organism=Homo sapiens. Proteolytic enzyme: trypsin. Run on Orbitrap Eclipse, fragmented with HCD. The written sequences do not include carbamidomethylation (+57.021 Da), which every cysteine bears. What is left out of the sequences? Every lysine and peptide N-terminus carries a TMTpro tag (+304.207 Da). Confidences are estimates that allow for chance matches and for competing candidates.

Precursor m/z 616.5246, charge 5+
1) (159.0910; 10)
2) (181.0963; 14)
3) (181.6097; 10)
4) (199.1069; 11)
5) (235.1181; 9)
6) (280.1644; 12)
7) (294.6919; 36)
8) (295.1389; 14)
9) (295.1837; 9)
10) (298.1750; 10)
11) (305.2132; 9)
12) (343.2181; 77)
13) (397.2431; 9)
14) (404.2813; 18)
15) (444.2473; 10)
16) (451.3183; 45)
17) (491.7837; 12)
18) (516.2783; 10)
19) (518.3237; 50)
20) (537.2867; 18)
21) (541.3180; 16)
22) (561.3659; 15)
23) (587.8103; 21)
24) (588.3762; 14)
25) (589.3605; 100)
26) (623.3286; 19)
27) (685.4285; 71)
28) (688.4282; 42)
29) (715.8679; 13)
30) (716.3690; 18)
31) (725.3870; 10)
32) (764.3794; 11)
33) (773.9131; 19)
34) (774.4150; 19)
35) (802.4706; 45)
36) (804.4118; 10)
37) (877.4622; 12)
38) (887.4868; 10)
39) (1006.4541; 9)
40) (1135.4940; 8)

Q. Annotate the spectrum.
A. b3 589.36 | y3^2 343.22 | y3 685.43 | b2 518.32 | y1 451.32 | b5 802.47 | b4 688.43 | y2^2 294.69 | y7^2 587.81 | y8^2 623.33 | y10^2 13C 716.37 | y6^2 537.29 | b1 404.28 | a3 561.37 | internal PT-H2O 181.10 | y2 588.38 | y10^2 715.87 | internal PTV-H2O 280.16 | internal PT 199.11 | y5^2 444.25 | W immonium 159.09 | internal PTV 298.18 | y5 887.49 | internal PH 235.12 | cleaved tag 305.21 | internal PTVV 397.24

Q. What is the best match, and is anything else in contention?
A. VNAVNPTVVMTSMGQATWSDPHK
Confidence: 0.99

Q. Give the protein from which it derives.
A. L-xylulose reductase (DCXR, Q7Z4W1), residues 174 to 196.

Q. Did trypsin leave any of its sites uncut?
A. None.

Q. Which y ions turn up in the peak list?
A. y1, y2, y3, y5, y6, y7, y8 and y10.

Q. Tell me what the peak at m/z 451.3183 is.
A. m/z 451.3183 is labelled y1, which refers to the last residue (K), charge 1+.